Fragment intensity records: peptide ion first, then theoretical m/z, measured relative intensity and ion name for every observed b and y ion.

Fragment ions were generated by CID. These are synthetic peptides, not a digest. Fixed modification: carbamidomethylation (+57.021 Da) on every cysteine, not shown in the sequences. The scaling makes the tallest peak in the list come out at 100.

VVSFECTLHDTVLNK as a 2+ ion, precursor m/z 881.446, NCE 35
261.156;5 [y2]  286.176;3 [b3]  374.240;14 [y3]  433.245;1 [b4]  473.308;5 [y4]  520.790;1 [y9^2]
537.258;2 [b9^2]  562.287;3 [b5]  574.356;25 [y5]  600.806;5 [y10^2]  645.295;3 [b11^2]  689.383;26 [y6]
694.829;3 [b12^2]  722.318;4 [b6]  738.861;22 [y12^2]  751.371;2 [b13^2]  782.377;100 [y13^2]  808.393;11 [b14^2]
823.365;15 [b7]  826.442;42 [y7]  831.911;10 [y14^2]  936.450;6 [b8]  939.526;17 [y8]  1040.573;15 [y9]
1073.508;21 [b9]  1188.535;24 [b10]  1200.604;33 [y10]  1289.583;11 [b11]  1329.647;19 [y11]  1388.651;28 [b12]
1476.715;4 [y12]  1501.736;30 [b13]  1563.747;14 [y13]  1615.778;8 [b14]

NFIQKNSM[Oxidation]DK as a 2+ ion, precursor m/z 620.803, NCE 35
262.119;46 [b2]  262.140;46 [y2]  316.182;7 [b5^2]  369.676;1 [y6^2]  373.203;1 [b6^2]  375.203;66 [b3]
409.175;6 [y3]  416.719;1 [b7^2]  433.705;4 [y7^2]  490.237;79 [b8^2]  490.247;79 [y8^2]  496.207;21 [y4]
503.261;8 [b4]  547.750;3 [b9^2]  563.782;39 [y9^2]  610.250;48 [y5]  631.356;2 [b5]  738.345;64 [y6]
745.399;9 [b6]  832.431;6 [b7]  866.404;100 [y7]  979.467;81 [b8]  979.488;81 [y8]  1094.494;29 [b9]
1126.556;1 [y9]

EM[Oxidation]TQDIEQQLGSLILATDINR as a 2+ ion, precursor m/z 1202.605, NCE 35
378.133;1 [b3]  402.246;8 [y3]  506.192;2 [b4]  517.273;15 [y4]  558.325;2 [y10^2]  618.321;41 [y5]
621.218;4 [b5]  643.377;5 [y12^2]  689.358;62 [y6]  707.407;6 [y13^2]  734.303;4 [b6]  771.436;4 [y14^2]
802.442;100 [y7]  835.957;2 [y15^2]  863.345;6 [b7]  892.499;4 [y16^2]  915.526;55 [y8]  991.404;9 [b8]
1028.610;29 [y9]  1064.566;11 [y19^2]  1115.642;26 [y10]  1119.462;18 [b9]  1138.084;10 [y20^2]  1172.663;67 [y11]
1232.546;14 [b10]  1285.747;29 [y12]  1289.568;6 [b11]  1376.600;5 [b12]  1413.806;16 [y13]  1489.684;16 [b13]
1541.865;18 [y14]  1602.768;28 [b14]  1670.907;23 [y15]  1715.852;24 [b15]  1783.991;5 [y16]  1786.889;12 [b16]
1887.937;5 [b17]  1899.018;5 [y17]

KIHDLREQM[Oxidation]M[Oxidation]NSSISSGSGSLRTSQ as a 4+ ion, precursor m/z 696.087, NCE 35
203.124;1 [b5^3]  234.108;2 [y2]  242.186;1 [b2]  246.132;1 [y4^2]  255.157;1 [b6^3]  298.171;1 [b7^3]
302.674;1 [y5^2]  304.182;1 [b5^2]  335.156;5 [y3]  340.858;1 [b8^3]  346.190;3 [y6^2]  374.701;5 [y7^2]
379.245;1 [b3]  382.232;1 [b6^2]  389.869;1 [b9^3]  418.217;4 [y8^2]  438.881;1 [b10^3]  446.728;6 [y9^2]
446.754;6 [b7^2]  476.896;3 [b11^3]  490.244;6 [y10^2]  491.257;34 [y4]  494.272;6 [b4]  510.783;1 [b8^2]
533.760;9 [y11^2]  534.917;5 [b13^3]  572.612;11 [b14^3]  584.301;2 [b9^2]  590.302;4 [y12^2]  601.622;43 [b15^3]
604.341;25 [y5]  607.356;4 [b5]  630.633;15 [b16^3]  633.818;4 [y13^2]  649.640;30 [b17^3]  657.818;3 [b10^2]
677.334;3 [y14^2]  678.651;66 [b18^3]  691.373;5 [y6]  714.840;7 [b11^2]  725.664;1 [y20^3]  734.355;1 [y15^2]
748.395;29 [y7]  758.356;45 [b12^2]  763.358;3 [y21^3]  763.457;3 [b6]  764.363;41 [b21^3]  801.872;19 [b13^2]
816.397;49 [b22^3]  835.427;16 [y8]  847.387;2 [y23^3]  850.080;54 [b23^3]  858.414;57 [b14^2]  879.090;100 [b24^3]
881.391;2 [y17^2]  885.082;4 [y24^3]  892.448;17 [y9]  892.500;17 [b7]  901.930;30 [b15^2]  945.420;19 [y18^2]
945.446;19 [b16^2]  973.957;17 [b17^2]  979.480;7 [y10]  1009.941;1 [y19^2]  1017.473;10 [b18^2]  1020.559;1 [b8]
1045.983;3 [b19^2]  1066.512;4 [y11]  1087.992;1 [y20^2]  1089.499;2 [b20^2]  1144.534;1 [y21^2]  1167.594;1 [b9]
1179.596;1 [y12]  1274.616;1 [b23^2]  1327.119;1 [y24^2]  1428.672;1 [b11]

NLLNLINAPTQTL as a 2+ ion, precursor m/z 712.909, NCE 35
228.134;1 [b2]  233.150;2 [y2]  341.218;6 [b3]  361.208;1 [y3]  455.261;5 [b4]  462.256;1 [y4]
559.309;43 [y5]  568.345;23 [b5]  630.346;26 [y6]  681.429;87 [b6]  744.389;100 [y7]  795.472;19 [b7]
857.473;31 [y8]  866.509;28 [b8]  963.562;1 [b9]  970.557;6 [y9]  1064.610;2 [b10]  1084.600;10 [y10]
1192.668;5 [b11]  1197.684;1 [y11]  1293.716;1 [b12]

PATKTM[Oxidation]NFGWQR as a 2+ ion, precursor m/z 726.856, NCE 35
270.145;19 [b3]  303.178;10 [y2]  398.240;24 [b4]  404.198;1 [y6^2]  454.221;1 [b8^2]  477.716;2 [y7^2]
489.257;11 [y3]  499.287;11 [b5]  528.240;2 [y8^2]  546.278;39 [y4]  575.771;2 [b10^2]  592.287;26 [y9^2]
639.800;3 [b11^2]  642.811;100 [y10^2]  646.323;13 [b6]  678.330;26 [y11^2]  693.347;21 [y5]  760.366;7 [b7]
807.390;25 [y6]  907.434;15 [b8]  954.425;29 [y7]  964.456;5 [b9]  1055.473;89 [y8]  1150.535;7 [b10]
1183.568;9 [y9]  1278.594;9 [b11]  1284.615;6 [y10]  1355.652;1 [y11]

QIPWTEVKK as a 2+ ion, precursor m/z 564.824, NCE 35
242.150;15 [b2]  252.163;1 [y4^2]  275.208;1 [y2]  302.687;1 [y5^2]  339.203;1 [b3]  374.276;2 [y3]
444.253;28 [y7^2]  491.771;2 [b8^2]  500.795;3 [y8^2]  503.319;2 [y4]  525.282;2 [b4]  604.366;2 [y5]
626.330;1 [b5]  755.372;1 [b6]  790.446;2 [y6]  854.441;1 [b7]  887.499;100 [y7]  982.536;3 [b8]
1000.583;1 [y8]

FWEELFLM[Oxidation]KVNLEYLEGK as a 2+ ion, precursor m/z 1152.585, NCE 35
333.177;4 [y3]  334.155;5 [b2]  446.261;15 [y4]  463.198;8 [b3]  592.240;14 [b4]  609.324;39 [y5]
670.341;2 [b10^2]  670.350;2 [y11^2]  705.324;18 [b5]  727.363;4 [b11^2]  738.367;23 [y6]  783.905;5 [b12^2]
800.426;4 [y13^2]  851.451;19 [y7]  852.393;29 [b6]  856.968;8 [y14^2]  921.490;24 [y15^2]  929.958;5 [b14^2]
965.477;100 [b7]  965.494;100 [y8]  986.011;20 [y16^2]  986.500;20 [b15^2]  1064.562;65 [y9]  1079.532;15 [b17^2]
1112.512;27 [b8]  1192.657;51 [y10]  1240.607;8 [b9]  1339.676;73 [b10]  1339.693;73 [y11]  1452.777;51 [y12]
1453.718;36 [b11]  1566.802;19 [b12]  1599.845;34 [y13]  1695.845;21 [b13]  1712.929;11 [y14]  1841.972;6 [y15]
1858.908;9 [b14]  1971.014;2 [y16]  1971.992;10 [b15]

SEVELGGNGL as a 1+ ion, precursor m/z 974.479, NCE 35
303.166;1 [y3]  316.150;6 [b3]  360.188;1 [y4]  417.209;14 [y5]  445.193;10 [b4]  530.293;78 [y6]
558.277;43 [b5]  615.298;30 [b6]  659.336;39 [y7]  672.320;31 [b7]  758.404;47 [y8]  786.363;81 [b8]
843.384;100 [b9]  887.447;1 [y9]

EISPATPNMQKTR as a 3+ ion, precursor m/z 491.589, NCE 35
175.119;1 [y1]  202.634;1 [y3^2]  243.134;4 [b2]  266.664;1 [y4^2]  276.167;1 [y2]  330.166;2 [b3]
332.184;1 [y5^2]  389.205;4 [y6^2]  404.262;1 [y3]  427.219;1 [b4]  437.732;100 [y7^2]  488.256;1 [y8^2]
498.256;1 [b5]  523.774;10 [y9^2]  532.320;1 [y4]  572.301;53 [y10^2]  599.300;1 [b11^2]  599.304;1 [b6]
615.817;50 [y11^2]  649.824;1 [b12^2]  663.361;1 [y5]  672.359;1 [y12^2]  696.356;1 [b7]  777.404;1 [y6]
810.399;1 [b8]  874.456;1 [y7]